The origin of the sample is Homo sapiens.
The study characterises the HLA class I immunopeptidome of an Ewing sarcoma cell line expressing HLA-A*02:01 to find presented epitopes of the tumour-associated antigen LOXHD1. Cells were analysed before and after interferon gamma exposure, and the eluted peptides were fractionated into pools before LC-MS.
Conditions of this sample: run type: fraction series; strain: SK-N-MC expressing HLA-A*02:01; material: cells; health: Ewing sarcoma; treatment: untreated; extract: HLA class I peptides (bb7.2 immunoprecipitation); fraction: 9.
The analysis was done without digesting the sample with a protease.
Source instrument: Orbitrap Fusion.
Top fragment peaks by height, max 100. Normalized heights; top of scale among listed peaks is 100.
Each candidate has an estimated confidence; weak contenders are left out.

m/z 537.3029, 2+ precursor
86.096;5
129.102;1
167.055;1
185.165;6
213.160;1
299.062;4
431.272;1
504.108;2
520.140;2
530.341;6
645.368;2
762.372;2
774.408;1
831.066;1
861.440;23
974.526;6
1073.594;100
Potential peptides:
* VISEDKRQV	near certain, 99%
Mods: none
Chemical formula: C45H80N14O16
Monoisotopic mass: 1072.5877 Da
Matched intensity: 91%
Bonds covered: 5 of 8
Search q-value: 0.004
Labelled peaks:
86.096,Imm-L/I
185.165,a2
213.160,b2
530.341,y4
645.368,y5
774.408,y6
861.440,y7
974.526,y8
1073.594,parent